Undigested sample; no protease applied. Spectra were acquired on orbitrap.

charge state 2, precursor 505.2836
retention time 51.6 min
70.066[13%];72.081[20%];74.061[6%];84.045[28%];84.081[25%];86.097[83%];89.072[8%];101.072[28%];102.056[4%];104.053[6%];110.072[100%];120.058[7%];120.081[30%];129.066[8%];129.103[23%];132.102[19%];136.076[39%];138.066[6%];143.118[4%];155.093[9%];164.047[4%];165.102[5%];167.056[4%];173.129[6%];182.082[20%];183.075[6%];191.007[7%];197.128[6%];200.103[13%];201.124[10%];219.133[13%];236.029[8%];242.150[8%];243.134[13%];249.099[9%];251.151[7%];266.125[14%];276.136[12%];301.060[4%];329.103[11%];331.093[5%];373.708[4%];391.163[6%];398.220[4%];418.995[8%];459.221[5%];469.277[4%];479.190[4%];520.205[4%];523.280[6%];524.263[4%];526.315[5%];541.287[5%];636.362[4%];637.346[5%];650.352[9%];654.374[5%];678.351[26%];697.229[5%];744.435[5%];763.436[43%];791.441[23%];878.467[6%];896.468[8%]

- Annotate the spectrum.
  84.045 Q-NH3 immonium
84.081 K-NH3 immonium
86.097 L/I immonium
101.072 Q immonium
110.072 H immonium
120.081 F immonium
132.102 y1
201.124 y2-H2O
219.133 y2
249.099 b2-NH3
251.151 internal HI
266.125 b2
398.220 internal FHI
469.277 y4
523.280 b4-H2O
524.263 b4-NH3
526.315 internal KFHI
541.287 b4
650.352 a5
678.351 b5
744.435 y6
763.436 a6
791.441 b6
878.467 b7

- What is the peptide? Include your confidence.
  HQKFHISL
Reliability: probable
Other contenders: nothing close